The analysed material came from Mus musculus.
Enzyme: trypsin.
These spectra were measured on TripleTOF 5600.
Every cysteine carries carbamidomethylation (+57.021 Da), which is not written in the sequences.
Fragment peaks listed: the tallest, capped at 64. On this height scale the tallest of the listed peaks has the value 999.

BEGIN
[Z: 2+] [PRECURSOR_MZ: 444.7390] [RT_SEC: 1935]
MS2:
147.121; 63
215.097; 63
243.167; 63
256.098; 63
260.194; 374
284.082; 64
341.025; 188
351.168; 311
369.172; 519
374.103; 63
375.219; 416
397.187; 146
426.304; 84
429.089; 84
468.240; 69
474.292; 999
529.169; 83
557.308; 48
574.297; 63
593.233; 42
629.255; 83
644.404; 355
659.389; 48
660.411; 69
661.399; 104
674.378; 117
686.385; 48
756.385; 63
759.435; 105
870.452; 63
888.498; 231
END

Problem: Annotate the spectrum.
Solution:
- 243.167: y2-NH3
- 260.194: y2
- 284.082: b3-H2O
- 375.219: y3
- 474.292: y4
- 644.404: y6
- 759.435: y7

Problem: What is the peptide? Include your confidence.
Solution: EDGIVDLK (99%)

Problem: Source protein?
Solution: Transmembrane and immunoglobulin domain-containing protein 1 (Tmigd1, Q9D7L8), residues 69 to 76.